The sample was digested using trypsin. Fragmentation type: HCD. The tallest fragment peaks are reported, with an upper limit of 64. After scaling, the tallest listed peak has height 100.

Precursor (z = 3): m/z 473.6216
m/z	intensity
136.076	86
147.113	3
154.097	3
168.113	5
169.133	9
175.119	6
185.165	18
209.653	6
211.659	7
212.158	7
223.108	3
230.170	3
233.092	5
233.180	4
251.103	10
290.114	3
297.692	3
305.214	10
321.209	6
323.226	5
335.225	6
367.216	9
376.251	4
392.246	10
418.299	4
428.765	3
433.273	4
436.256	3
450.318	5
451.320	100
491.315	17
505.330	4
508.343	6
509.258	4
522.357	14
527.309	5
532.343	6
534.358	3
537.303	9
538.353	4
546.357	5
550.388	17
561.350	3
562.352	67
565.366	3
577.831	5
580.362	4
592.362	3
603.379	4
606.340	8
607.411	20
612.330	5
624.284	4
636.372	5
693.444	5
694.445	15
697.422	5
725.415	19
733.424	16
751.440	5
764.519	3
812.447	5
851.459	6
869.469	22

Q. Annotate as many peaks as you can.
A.
ion	m/z
y(1) +K[TMTpro]	451.320
y(2) +V	550.388
y(3) +G	607.411
y(4) +S	694.445
b(1) +[TMTpro]-S	392.246
b(2) +V	491.315
b(3) +A	562.352
b(4) +Y	725.415
b(5) +S	812.447
b(6) +G	869.469
b(6)-H2O	851.459
a(3)	534.358
a(4)	697.422
internal YS-CO	223.108
internal YS-H2O	233.092
internal YS	251.103
imm Y	136.076
tag ion	305.214

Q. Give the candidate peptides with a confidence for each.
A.
1. [TMTpro]-SVAYSGVK[TMTpro] (high)

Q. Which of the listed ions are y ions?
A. y1, y2, y3 and y4.

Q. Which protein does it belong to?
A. Plasma membrane calcium-transporting ATPase 1 (Atp2b1, G5E829), residues 8 to 15.

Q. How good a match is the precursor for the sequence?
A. Calculation gives m/z 473.6215, hence an error of +0.3 ppm.

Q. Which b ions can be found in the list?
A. b1, b2, b3, b4, b5 and b6.